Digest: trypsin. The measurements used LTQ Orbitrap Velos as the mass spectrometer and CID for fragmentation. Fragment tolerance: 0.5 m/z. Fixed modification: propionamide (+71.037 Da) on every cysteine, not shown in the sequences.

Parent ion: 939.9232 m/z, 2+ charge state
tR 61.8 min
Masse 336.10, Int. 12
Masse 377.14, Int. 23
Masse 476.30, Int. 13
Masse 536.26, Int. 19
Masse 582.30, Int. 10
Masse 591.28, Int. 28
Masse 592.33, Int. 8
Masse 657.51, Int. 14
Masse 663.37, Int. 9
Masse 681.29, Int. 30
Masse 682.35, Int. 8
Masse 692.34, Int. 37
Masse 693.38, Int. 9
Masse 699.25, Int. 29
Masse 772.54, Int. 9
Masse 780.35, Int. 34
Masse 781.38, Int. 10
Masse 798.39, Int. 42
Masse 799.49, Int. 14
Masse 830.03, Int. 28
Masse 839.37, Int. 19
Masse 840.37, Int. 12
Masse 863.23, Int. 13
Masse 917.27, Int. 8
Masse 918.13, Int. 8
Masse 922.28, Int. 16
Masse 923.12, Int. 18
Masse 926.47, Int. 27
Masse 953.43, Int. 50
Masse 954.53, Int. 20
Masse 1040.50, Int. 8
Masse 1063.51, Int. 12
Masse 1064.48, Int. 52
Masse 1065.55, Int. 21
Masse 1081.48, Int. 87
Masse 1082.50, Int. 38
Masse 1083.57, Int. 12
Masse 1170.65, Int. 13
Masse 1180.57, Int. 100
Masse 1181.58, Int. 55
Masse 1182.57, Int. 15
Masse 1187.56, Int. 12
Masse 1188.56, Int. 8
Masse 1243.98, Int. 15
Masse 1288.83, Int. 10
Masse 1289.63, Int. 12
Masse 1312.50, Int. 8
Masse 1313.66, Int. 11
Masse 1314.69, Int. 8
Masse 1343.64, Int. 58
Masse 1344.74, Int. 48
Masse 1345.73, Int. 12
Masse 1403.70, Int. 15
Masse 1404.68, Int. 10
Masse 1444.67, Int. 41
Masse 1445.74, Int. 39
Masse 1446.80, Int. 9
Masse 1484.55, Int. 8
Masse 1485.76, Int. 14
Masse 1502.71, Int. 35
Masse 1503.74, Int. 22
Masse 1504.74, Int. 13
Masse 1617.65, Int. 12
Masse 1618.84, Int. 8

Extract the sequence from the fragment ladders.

The neutral mass is 1877.832 Da for the 2+ precursor at m/z 939.9232.

y series, read from the C-terminus, starting from water plus a proton (19.018):
y(n) 377.14: +358.12 = an open gap
y(n) 476.30: +99.16 = V
y(n) 591.28: +114.98 = D
y(n) 692.34: +101.06 = T
y(n) 839.37: +147.03 = F
y(n) 953.43: +114.06 = N
y(n) 1081.48: +128.05 = K/Q
y(n) 1180.57: +99.09 = V
y(n) 1343.64: +163.07 = Y
y(n) 1444.67: +101.03 = T
Difference between MH+ and the last y ion: 434.17 = an open gap

The b series goes from the N-terminus, and its starting value is a proton (1.007):
b(n) 336.10: +335.09 = an open gap
b(n) 536.26: +200.16 = a gap that could be A + E, or L/I + S, or T + V
b(n) 699.25: +162.99 = Y
b(n) 798.39: +99.14 = V
b(n) 926.47: +128.08 = K/Q
b(n) 1040.50: +114.03 = N
b(n) 1187.56: +147.06 = F
b(n) 1403.70: +216.14 = a gap that could be D + T, or E + S
b(n) 1502.71: +99.01 = V
b(n) 1617.65: +114.94 = D
Delta (MH+ - H2O - last b): 243.18 = a gap that could be D + K/Q, or E + N, or G + W, or R + S

Between the cleavages of b 336.10 and y 1444.67, by the precursor mass: 99.08 = V

Result: {335.09}VTYV(K/Q)NFTDVD{243.18}, incomplete where a mass is shown.

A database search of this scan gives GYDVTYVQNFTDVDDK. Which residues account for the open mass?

Gap 335.09 -> GYD (335.112)
Gap 243.18 -> DK (243.122)
The whole peptide comes to 1877.832 Da, against 1877.832 measured.

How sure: 99%
Labelled peaks: 1180.57 y(10), 1081.48 y(9), 1343.64 y(11), 1181.58 y(10) isotope, 1064.48 y(9)-NH3, 953.43 y(8), 1344.74 y(11) isotope, 798.39 b(7), 1444.67 y(12), 1445.74 y(12) isotope, 1082.50 y(9) isotope, 692.34 y(6), 1502.71 b(13), 780.35 b(7)-H2O, 681.29 b(6)-H2O, 699.25 b(6), 591.28 y(5), 830.03 y(14) 2+, 926.47 b(8), 377.14 y(3), 1503.74 b(13) isotope, 1065.55 y(9)-NH3 isotope, 954.53 y(8) isotope, 839.37 y(7), 536.26 b(5), 1403.70 b(12), 799.49 b(7) isotope, 1485.76 b(13)-NH3, 476.30 y(4), 1617.65 b(14), 1187.56 b(10), 840.37 y(7) isotope, 336.10 b(3), 1063.51 y(9)-H2O, 781.38 b(7)-H2O isotope, 1404.68 b(12) isotope, 772.54 y(13) 2+, 693.38 y(6) isotope, 1618.84 b(14) isotope, 682.35 b(6)-H2O isotope, 1040.50 b(9), 1188.56 b(10) isotope, 592.33 y(5) isotope